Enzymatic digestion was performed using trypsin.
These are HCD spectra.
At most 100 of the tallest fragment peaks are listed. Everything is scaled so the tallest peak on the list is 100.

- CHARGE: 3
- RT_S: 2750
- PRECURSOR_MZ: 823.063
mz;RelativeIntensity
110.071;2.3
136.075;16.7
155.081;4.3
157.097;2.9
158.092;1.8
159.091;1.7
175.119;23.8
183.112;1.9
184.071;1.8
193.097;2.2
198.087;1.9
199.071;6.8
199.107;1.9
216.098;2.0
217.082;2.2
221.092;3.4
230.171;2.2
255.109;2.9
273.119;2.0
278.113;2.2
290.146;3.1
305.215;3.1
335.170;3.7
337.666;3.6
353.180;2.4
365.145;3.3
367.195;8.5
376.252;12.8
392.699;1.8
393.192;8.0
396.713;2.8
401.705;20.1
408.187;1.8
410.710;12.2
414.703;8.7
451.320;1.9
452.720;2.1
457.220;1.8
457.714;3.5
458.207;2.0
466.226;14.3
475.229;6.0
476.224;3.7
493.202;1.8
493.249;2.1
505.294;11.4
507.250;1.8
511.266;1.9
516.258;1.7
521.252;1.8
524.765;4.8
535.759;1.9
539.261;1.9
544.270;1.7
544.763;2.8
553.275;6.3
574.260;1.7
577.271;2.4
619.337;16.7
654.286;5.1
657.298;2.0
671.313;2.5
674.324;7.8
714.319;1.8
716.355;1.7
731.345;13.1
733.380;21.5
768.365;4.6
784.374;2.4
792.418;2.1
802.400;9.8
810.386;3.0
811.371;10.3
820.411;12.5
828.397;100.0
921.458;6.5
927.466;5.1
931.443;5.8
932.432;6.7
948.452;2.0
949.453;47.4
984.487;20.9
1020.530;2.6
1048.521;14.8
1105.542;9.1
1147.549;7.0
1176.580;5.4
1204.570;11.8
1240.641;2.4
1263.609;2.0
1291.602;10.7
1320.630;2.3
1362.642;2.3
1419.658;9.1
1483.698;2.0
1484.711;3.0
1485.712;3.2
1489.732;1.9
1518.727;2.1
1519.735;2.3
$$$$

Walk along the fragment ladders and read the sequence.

With m/z 823.063 and charge 3+, the precursor has a neutral mass of 2466.167 Da.

The y ladder begins at 19.018 (water plus a proton) and is read from the C-terminus:
y1 175.119: +156.101 = R
y2 290.146: +115.027 = D
y3 476.224: +186.078 = W
y4 577.271: +101.047 = T
y5 674.324: +97.053 = P
y6 731.345: +57.021 = G
y7 828.397: +97.052 = P
y8 927.466: +99.069 = V
y9 984.487: +57.021 = G
y10 1147.549: +163.062 = Y
y11 1204.570: +57.021 = G
y12 1291.602: +87.032 = S
y13 1362.642: +71.040 = A
y14 1419.658: +57.016 = G
y15 1518.727: +99.069 = V
From the end of the y ladder to the whole peptide (MH+): 948.45 = an unassigned stretch

b series (read from the N-terminus; start 1.007, a proton):
b1 376.252: +375.245 = A with the terminal +304.21
b2 505.294: +129.042 = E
b3 619.337: +114.043 = N
b4 733.380: +114.043 = N
b5 820.411: +87.031 = S
b6 949.453: +129.042 = E
b7 1048.521: +99.068 = V
b8 1105.542: +57.021 = G
b9 1176.580: +71.038 = A
b10 1263.609: +87.029 = S
b11 1320.630: +57.021 = G
b12 1483.698: +163.068 = Y

(tmtpro)-AENNSEVGASGYGVPGPTWDR, calculated mass 2466.174 Da, is the peptide that was matched.

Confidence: 99%
Ions assigned:
136.075 → imm. Y
155.081 → internal PG
157.097 → internal VG
158.092 → y1-NH3
159.091 → imm. W
175.119 → y1
193.097 → internal GY-CO
198.087 → internal GAS-H2O
199.071 → internal SE-H2O
199.107 → internal PT
216.098 → internal GAS
217.082 → internal SE
221.092 → internal GY
273.119 → y2-NH3
278.113 → internal GYG
290.146 → y2
305.215 → cleaved tag
337.666 → y5++
353.180 → internal PGPT
365.145 → internal SGYG
376.252 → b1
414.703 → y7++
476.224 → y3
505.294 → b2
539.261 → internal PGPTW
577.271 → y4
619.337 → b3
654.286 → internal PGPTWD
657.298 → y5-NH3
674.324 → y5
714.319 → y6-NH3
716.355 → b4-NH3
731.345 → y6
733.380 → b4
792.418 → a5
802.400 → b5-H2O
810.386 → y7-H2O
811.371 → y7-NH3
820.411 → b5
828.397 → y7
921.458 → a6
927.466 → y8
931.443 → b6-H2O
932.432 → b6-NH3
949.453 → b6
984.487 → y9
1020.530 → a7
1048.521 → b7
1105.542 → b8
1147.549 → y10
1176.580 → b9
1204.570 → y11
1263.609 → b10
1291.602 → y12
1320.630 → b11
1362.642 → y13
1419.658 → y14
1483.698 → b12
1484.711 → b12 M+1
1485.712 → b12 M+2
1518.727 → y15
1519.735 → y15 M+1